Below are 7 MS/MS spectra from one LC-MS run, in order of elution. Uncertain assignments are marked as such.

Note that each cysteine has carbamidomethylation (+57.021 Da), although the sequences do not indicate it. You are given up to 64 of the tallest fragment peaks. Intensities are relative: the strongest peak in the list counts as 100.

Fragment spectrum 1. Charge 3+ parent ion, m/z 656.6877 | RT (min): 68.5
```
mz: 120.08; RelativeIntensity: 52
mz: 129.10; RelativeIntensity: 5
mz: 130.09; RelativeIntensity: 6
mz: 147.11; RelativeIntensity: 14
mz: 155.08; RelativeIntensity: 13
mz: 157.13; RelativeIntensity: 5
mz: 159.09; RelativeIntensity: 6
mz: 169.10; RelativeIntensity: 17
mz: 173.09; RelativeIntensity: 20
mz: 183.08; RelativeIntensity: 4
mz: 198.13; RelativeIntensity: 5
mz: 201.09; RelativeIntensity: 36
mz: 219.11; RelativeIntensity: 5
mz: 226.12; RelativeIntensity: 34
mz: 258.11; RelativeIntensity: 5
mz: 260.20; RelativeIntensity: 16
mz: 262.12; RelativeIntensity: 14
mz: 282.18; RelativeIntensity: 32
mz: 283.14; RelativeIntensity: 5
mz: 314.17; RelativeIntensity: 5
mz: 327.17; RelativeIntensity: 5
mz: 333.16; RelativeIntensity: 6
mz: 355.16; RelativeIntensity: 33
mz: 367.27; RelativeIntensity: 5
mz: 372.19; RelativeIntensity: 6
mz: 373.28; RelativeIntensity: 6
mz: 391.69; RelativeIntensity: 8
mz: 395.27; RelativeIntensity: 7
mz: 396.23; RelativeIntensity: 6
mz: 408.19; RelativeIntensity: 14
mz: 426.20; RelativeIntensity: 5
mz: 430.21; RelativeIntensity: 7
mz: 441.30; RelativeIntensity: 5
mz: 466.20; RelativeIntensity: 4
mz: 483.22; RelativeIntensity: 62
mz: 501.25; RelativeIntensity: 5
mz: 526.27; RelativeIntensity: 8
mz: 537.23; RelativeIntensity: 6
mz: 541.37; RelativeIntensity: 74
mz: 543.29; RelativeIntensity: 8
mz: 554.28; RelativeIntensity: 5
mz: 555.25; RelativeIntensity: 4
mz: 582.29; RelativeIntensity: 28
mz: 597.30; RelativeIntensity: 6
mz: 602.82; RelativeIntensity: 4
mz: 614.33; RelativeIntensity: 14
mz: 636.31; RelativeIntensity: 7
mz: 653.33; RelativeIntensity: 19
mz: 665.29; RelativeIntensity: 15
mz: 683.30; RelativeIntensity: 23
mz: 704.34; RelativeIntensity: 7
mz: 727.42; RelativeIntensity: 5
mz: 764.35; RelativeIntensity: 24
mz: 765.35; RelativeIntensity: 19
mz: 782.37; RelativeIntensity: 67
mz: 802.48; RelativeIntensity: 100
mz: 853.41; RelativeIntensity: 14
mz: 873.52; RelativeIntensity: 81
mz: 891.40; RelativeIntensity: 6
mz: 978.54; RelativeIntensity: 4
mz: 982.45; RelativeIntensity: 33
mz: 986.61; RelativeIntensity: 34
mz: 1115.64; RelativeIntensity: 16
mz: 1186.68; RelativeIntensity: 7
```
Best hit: EAPQEQVAELAFNPALLK (almost certain)
Modifications: none
Intensity explained: 88%
Protein match: DNA-directed RNA polymerase subunit alpha (rpoA, Q57CT2)
Position in protein: 238-255
Order not shown by the fragments: E1-A2, P3-Q4, F12-N13, P14-A15
Peak assignments: 802.48 -> y7, 873.52 -> y8, 541.37 -> y5, 782.37 -> b7, 483.22 -> int. PQEQ, 120.08 -> imm F, 201.09 -> b2, 226.12 -> int. PQ, 986.61 -> y9, 355.16 -> int. PQE, 982.45 -> b9, 282.18 -> int. PAL, 582.29 -> int. PQEQV, 764.35 -> b7-H2O, 683.30 -> b6, 173.09 -> a2, 653.33 -> int. PQEQVA, 765.35 -> b7-NH3, 169.10 -> int. AP, 1115.64 -> y10, 260.20 -> y2, 665.29 -> b6-H2O, 147.11 -> y1, 853.41 -> b8, 408.19 -> b4-H2O, 262.12 -> int. FN, 395.27 -> int. PALL, 1186.68 -> y11, 430.21 -> int. AFNP, 396.23 -> int. NPAL, 130.09 -> y1-NH3, 537.23 -> b5-H2O, 333.16 -> int. AFN, 373.28 -> y3, 283.14 -> int. NPA, 314.17 -> int. AEL, 258.11 -> int. QE, 426.20 -> b4, 219.11 -> int. AF, 129.10 -> y1-H2O, 198.13 -> int. PQ-CO, 555.25 -> b5, 183.08 -> b2-H2O

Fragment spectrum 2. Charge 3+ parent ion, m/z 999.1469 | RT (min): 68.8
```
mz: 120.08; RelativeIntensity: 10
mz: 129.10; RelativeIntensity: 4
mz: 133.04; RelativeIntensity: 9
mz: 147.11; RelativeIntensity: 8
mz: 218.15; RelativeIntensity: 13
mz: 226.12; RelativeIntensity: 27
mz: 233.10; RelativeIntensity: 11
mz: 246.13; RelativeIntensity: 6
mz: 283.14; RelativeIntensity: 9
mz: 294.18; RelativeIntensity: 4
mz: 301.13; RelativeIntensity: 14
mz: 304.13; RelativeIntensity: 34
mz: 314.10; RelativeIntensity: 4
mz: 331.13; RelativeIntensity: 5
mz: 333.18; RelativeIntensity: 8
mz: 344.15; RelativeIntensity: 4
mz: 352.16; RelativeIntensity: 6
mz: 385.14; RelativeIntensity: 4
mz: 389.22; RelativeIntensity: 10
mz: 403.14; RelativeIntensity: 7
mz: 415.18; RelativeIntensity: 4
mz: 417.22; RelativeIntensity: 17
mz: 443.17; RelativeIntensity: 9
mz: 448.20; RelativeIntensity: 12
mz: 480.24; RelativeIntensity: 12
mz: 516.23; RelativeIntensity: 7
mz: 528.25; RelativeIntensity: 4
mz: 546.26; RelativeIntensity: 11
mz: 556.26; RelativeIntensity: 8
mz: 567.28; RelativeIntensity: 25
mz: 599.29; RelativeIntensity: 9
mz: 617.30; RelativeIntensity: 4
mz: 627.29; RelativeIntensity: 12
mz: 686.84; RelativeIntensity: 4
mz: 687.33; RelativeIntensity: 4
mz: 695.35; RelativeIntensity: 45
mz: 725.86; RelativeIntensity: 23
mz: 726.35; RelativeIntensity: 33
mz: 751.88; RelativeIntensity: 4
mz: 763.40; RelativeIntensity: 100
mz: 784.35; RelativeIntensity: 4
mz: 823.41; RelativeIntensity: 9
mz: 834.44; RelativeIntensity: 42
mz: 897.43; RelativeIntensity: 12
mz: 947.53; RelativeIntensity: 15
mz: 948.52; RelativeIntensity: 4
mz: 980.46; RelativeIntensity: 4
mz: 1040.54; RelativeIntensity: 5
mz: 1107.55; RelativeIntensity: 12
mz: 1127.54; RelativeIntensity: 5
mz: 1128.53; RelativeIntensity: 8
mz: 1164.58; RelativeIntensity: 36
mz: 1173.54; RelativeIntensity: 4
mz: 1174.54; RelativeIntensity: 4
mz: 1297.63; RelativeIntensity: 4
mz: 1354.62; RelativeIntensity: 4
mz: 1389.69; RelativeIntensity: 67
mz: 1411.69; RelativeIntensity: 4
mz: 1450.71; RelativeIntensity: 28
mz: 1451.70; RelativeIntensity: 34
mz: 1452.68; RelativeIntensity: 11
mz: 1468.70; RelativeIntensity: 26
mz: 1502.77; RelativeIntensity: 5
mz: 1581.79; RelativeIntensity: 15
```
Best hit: IDDTAGPNLTFSTCLPQGCLAPVSFDAK (almost certain)
Modifications: only the fixed ones
Intensity explained: 60%
Protein match: Invasion protein B homolog BruAb1_0366 (BruAb1_0366, Q57F20)
Position in protein: 101-128
Order not shown by the fragments: I1-D3, T4-A5, G6-N8, T10-C14, P16-Q17, P22-V23
Peak assignments: 763.40 -> y7, 1389.69 -> y13, 695.35 -> y13^2+, 834.44 -> y8, 1164.58 -> y11, 226.12 -> int. PQ, 567.28 -> y5, 947.53 -> y9, 218.15 -> y2, 897.43 -> b9, 1107.55 -> y10, 627.29 -> int. PQGCLA, 480.24 -> y4, 546.26 -> int. PVSFD, 120.08 -> imm F, 283.14 -> int. PQG, 133.04 -> imm C(cam), 443.17 -> int. PQGC, 333.18 -> y3, 556.26 -> int. PQGCL, 147.11 -> y1, 1128.53 -> b11-NH3, 516.23 -> b5, 403.14 -> int. DDTA, 1502.77 -> y14, 1127.54 -> b11-H2O, 784.35 -> b8, 980.46 -> b10-H2O, 129.10 -> y1-H2O, 344.15 -> b3, 686.84 -> y13-NH3^2+, 617.30 -> int. PVSFDA, 751.88 -> y14^2+

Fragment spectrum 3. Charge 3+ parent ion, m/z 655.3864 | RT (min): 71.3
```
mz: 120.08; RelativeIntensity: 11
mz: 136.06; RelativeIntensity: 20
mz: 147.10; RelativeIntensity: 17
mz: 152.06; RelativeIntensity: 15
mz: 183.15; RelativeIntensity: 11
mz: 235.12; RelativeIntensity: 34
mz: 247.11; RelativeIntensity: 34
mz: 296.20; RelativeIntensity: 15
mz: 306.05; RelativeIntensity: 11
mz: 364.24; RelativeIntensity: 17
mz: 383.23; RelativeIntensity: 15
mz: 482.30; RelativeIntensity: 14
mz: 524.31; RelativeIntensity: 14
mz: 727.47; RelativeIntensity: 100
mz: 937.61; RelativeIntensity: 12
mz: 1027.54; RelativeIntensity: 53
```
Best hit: GGALFPHLYAPLPLTAVVK (about even)
Peak assignments: 727.47 -> y7, 1027.54 -> b10, 235.12 -> int. PH, 364.24 -> y7^2+, 383.23 -> int. PLTA, 482.30 -> int. PLTAV, 937.61 -> y9, 120.08 -> imm F

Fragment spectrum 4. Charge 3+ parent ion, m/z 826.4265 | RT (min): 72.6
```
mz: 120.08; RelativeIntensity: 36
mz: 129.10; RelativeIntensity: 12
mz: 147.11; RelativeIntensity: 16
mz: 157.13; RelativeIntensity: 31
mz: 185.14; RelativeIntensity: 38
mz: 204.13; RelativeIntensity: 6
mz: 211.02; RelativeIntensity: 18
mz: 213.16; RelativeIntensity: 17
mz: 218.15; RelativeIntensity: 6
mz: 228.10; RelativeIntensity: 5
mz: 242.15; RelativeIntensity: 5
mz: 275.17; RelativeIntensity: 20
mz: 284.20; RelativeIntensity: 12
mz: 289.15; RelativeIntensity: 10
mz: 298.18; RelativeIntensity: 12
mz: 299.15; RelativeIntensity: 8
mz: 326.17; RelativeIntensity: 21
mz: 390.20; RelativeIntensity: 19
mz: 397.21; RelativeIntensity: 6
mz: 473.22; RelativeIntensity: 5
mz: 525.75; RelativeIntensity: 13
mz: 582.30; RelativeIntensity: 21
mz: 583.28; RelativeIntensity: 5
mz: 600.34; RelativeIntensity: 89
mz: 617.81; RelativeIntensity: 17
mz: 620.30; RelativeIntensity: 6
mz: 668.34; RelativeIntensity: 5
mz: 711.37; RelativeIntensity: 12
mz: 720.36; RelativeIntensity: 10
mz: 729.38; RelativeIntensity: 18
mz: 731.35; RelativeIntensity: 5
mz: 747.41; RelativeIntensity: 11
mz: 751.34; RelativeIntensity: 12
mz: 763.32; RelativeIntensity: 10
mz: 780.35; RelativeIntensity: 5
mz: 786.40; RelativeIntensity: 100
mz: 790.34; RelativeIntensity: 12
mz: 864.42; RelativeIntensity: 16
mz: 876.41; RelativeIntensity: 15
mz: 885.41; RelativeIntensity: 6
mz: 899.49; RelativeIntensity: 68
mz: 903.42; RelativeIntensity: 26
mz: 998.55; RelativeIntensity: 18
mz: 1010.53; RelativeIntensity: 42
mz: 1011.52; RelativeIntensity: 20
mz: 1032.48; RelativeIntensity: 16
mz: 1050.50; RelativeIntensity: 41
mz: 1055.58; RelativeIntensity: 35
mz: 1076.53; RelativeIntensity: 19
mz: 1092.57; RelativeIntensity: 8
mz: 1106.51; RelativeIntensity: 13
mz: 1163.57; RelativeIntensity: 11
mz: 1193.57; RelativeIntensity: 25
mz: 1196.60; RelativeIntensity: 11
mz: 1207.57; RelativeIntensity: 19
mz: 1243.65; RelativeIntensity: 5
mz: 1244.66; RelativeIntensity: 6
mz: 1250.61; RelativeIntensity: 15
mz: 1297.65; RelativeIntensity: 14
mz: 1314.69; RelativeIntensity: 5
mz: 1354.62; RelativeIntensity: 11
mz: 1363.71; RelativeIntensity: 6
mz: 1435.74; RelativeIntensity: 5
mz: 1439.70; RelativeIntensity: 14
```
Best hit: AIGCATTDIFLASTGVIGEPLDAGK (almost certain)
Modifications: only the fixed ones
Intensity explained: 59%
Protein match: Arginine biosynthesis bifunctional protein ArgJ (argJ, Q57AV8)
Position in protein: 108-132
Order not shown by the fragments: A1-G3, C4-A5, T6-D8, S13-T14, P20-L21
Peak assignments: 786.40 -> y8, 600.34 -> y6, 899.49 -> y9, 1050.50 -> b10, 120.08 -> imm F, 1055.58 -> y11, 157.13 -> a2, 903.42 -> b9, 326.17 -> int. PLD, 275.17 -> y3, 390.20 -> y4, 729.38 -> y7, 998.55 -> y10, 213.16 -> int. VI, 147.11 -> y1, 1032.48 -> b10-H2O, 1297.65 -> y14-NH3, 711.37 -> y7-H2O, 790.34 -> b8, 129.10 -> y1-H2O, 1163.57 -> b11, 204.13 -> y2, 1244.66 -> y13 isotope, 397.21 -> int. IGEP, 885.41 -> b9-H2O, 1314.69 -> y14, 473.22 -> b5, 242.15 -> b3, 1243.65 -> y13

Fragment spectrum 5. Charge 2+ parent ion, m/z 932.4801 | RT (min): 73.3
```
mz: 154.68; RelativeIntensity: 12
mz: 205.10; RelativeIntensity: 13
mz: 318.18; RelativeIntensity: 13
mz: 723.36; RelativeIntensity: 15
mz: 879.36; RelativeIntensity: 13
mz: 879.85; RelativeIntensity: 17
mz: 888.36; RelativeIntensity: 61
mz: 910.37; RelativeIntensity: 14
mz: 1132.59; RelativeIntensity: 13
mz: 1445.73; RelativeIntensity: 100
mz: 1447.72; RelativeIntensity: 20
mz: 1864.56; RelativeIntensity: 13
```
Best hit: FGLTPSETETVEWLVR (highly likely)
Modifications: none
Intensity explained: 51%
Protein match: Bifunctional uridylyltransferase/uridylyl-removing enzyme (glnD, Q57FN0)
Position in protein: 568-583
Order not shown by the fragments: F1-G2, P5-E7, T8-R16
Peak assignments: 1445.73 -> y12, 723.36 -> y12^2+, 1132.59 -> y9, 318.18 -> b3, 205.10 -> b2

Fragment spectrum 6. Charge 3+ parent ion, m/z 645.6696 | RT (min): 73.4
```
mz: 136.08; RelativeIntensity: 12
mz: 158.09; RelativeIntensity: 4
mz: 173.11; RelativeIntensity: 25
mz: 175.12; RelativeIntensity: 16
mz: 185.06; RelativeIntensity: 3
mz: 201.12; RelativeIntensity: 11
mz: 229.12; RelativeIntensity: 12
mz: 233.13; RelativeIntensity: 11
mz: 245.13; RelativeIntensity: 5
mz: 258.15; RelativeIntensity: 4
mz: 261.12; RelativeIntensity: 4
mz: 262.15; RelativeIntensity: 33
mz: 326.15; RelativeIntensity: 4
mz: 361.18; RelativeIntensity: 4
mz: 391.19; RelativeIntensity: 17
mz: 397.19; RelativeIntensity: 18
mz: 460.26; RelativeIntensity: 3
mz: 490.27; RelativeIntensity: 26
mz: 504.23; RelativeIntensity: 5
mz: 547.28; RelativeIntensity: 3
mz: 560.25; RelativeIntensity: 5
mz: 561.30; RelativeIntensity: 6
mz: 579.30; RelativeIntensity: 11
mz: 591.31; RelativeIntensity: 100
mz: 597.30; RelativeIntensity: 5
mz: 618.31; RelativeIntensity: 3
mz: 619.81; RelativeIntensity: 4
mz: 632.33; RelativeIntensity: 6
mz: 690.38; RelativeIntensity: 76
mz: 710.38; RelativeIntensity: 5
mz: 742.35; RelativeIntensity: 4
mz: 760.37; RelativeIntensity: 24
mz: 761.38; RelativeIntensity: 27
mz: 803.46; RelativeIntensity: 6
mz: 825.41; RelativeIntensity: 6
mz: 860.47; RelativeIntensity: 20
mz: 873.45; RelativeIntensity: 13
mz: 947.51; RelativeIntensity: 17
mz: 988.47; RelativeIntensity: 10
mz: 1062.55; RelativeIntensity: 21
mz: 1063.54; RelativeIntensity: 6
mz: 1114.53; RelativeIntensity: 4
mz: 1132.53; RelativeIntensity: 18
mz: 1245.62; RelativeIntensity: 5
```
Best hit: YPPMASIIDSGLVTVESR (almost certain)
Modifications: none
Intensity explained: 80%
Protein match: Fluoride-specific ion channel FluC 1 (fluC1, Q57CD7)
Position in protein: 132-149
Order not shown by the fragments: Y1-P2, P3-A5, S6-I7
Peak assignments: 591.31 -> y5, 690.38 -> y6, 262.15 -> y2, 490.27 -> y4, 760.37 -> b7, 1062.55 -> y10, 860.47 -> y8, 1132.53 -> b11, 397.19 -> int. PPMA, 947.51 -> y9, 391.19 -> y3, 175.12 -> y1, 873.45 -> b8, 136.08 -> imm Y, 229.12 -> int. ID, 233.13 -> a2, 201.12 -> int. SI, 988.47 -> b9, 803.46 -> y7, 245.13 -> y2-NH3, 1245.62 -> b12, 560.25 -> b5, 258.15 -> int. SGL, 1114.53 -> b11-H2O, 742.35 -> b7-H2O, 261.12 -> b2, 158.09 -> y1-NH3, 326.15 -> int. PPM

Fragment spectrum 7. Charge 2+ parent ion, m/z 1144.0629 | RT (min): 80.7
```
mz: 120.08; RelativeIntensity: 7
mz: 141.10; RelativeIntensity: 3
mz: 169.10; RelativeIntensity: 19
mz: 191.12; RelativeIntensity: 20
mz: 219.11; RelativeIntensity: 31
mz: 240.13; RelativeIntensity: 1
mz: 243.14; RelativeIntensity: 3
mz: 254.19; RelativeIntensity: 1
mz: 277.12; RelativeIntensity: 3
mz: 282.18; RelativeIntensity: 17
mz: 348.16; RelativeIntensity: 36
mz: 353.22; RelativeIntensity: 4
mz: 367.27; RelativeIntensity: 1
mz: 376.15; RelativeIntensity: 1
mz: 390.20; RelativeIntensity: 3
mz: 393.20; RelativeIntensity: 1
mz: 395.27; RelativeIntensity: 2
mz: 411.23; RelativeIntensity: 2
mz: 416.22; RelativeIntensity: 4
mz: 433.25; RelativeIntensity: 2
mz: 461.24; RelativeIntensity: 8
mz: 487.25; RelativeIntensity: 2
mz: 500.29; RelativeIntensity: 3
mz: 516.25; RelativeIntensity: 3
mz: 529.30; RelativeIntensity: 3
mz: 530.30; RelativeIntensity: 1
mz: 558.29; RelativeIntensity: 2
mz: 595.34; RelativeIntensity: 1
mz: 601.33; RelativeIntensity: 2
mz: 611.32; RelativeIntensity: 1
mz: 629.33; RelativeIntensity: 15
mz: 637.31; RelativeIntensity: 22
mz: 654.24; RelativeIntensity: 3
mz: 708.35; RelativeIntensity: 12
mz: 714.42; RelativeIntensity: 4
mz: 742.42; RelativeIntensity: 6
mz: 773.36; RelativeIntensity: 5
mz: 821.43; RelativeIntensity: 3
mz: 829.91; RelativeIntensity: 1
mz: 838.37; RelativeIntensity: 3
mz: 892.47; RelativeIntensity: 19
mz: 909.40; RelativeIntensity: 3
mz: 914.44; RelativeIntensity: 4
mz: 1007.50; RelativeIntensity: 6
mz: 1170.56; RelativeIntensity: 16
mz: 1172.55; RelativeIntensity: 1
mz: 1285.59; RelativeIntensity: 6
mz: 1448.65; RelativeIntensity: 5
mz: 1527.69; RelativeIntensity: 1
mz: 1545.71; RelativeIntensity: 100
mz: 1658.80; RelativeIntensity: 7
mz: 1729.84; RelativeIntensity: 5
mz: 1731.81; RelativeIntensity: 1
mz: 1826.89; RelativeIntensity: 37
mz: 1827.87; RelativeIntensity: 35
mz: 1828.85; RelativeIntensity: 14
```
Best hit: AFELPALPYDYDALAPFMSR (almost certain)
Modifications: none
Intensity explained: 84%
Protein match: Superoxide dismutase (BruAb1_0588, Q57EG8)
Position in protein: 2-21
Order not shown by the fragments: A1-F2, P16-R20
Peak assignments: 1545.71 -> y13, 1826.89 -> y16, 348.16 -> b3, 219.11 -> b2, 637.31 -> y5, 191.12 -> a2, 169.10 -> int. PA, 892.47 -> y8, 282.18 -> int. LPA, 1170.56 -> y10, 629.33 -> b6, 708.35 -> y6, 461.24 -> b4, 120.08 -> imm F, 1658.80 -> y14, 742.42 -> b7, 1285.59 -> y11, 1007.50 -> y9, 773.36 -> y13^2+, 1448.65 -> y12, 1729.84 -> y15, 353.22 -> int. ALAP, 714.42 -> a7, 821.43 -> y7, 390.20 -> int. FEL, 277.12 -> int. FE, 141.10 -> int. PA-CO, 243.14 -> int. EL, 654.24 -> int. PYDYD, 601.33 -> a6, 395.27 -> int. LPAL, 433.25 -> a4, 411.23 -> int. ELPA, 487.25 -> int. FELP, 1527.69 -> y13-H2O, 829.91 -> y14^2+, 376.15 -> int. PYD, 611.32 -> b6-H2O

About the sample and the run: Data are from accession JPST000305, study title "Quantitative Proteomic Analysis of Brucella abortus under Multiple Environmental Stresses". The sample was sourced from Brucella abortus. Brucella abortus was exposed for 3 h to seven single stresses (serum, nutrient starvation, acid/heat/salt/osmotic, peroxide/nitric oxide, oxygen deficiency, iron limitation, polymyxin B) and a combined multi-stress, then compared with a control grown in tryptic soy broth. Label-free proteomics quantified the proteome changes, with two biological and two technical replicates per condition. Proteins were digested with trypsin. Recorded on Q Exactive.